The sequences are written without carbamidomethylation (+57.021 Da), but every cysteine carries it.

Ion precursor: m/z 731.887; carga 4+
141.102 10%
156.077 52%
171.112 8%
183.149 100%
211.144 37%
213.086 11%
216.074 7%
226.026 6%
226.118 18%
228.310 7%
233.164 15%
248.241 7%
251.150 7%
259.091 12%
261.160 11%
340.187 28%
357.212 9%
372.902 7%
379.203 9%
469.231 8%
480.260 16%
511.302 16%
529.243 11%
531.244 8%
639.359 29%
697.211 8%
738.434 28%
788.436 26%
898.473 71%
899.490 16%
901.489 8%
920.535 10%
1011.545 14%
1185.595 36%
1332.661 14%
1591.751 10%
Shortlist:
1. FLLHQVCIIPIEEFSAEYVRPQVH (90%)
Modifications: only the fixed ones; Formula: C136H206N34O36S; Backbone bonds with an ion: 10 of 23; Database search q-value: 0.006; From protein: Laminin subunit alpha-3 (LAMA3, Q16787); Protein positions: 1029-1052; Protein's organism: Homo sapiens; Precursor neutral mass: 2923.519 Da; Termini: one end was not made by the enzyme; Residues whose order the peaks leave open: F1-L2, L3-H4, I9-E13, S15-R20, P21-V23
Explained peaks:
141.102 10% ?
156.077 52% y1
171.112 8% ?
183.149 100% int(IP-CO)
211.144 37% int(IP)
213.086 11% ?
216.074 7% ?
226.026 6% ?
226.118 18% int(PQ)
228.310 7% ?
233.164 15% a2
248.241 7% ?
251.150 7% int(LH)
259.091 12% int(EE)
261.160 11% b2
340.187 28% int(PIE)
357.212 9% ?
372.902 7% ?
379.203 9% ?
469.231 8% int(PIEE)
480.260 16% y4
511.302 16% b4
529.243 11% ?
531.244 8% ?
639.359 29% b5
697.211 8% ?
738.434 28% b6
788.436 26% ?
898.473 71% b7
899.490 16% ?
901.489 8% ?
920.535 10% ?
1011.545 14% b8
1185.595 36% y10
1332.661 14% y11
1591.751 10% ?

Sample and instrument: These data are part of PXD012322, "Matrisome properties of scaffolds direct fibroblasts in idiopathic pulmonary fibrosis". Sample: Homo sapiens. Recorded for this sample: clinical group: healthy. Digestion protease: trypsin. Instrument used: Q Exactive. Fragmentation used: HCD.